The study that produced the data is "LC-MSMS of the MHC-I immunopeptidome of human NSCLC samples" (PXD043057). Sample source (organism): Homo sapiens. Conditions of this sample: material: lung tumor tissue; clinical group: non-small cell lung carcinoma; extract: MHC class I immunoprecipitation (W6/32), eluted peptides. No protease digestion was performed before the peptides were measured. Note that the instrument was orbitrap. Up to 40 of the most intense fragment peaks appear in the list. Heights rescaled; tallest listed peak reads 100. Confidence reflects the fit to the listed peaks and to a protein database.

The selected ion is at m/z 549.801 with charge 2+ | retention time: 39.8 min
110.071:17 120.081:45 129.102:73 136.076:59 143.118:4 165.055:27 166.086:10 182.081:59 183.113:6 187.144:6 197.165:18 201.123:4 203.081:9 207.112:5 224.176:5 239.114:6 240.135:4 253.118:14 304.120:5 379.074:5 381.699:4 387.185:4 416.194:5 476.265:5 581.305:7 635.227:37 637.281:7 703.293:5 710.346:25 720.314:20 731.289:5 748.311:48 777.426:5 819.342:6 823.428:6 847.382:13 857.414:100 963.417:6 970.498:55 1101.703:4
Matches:
#1 KIFERATSF, almost certain
Monoisotopic mass: 1097.5869 Da; Residues whose order the peaks leave open: R5-T7
Assignments: 120.081 (immonium F), 166.086 (y1), 224.176 (b2-H2O), 253.118 (y2), 581.305 (y5), 710.346 (y6), 857.414 (y7), 970.498 (y8)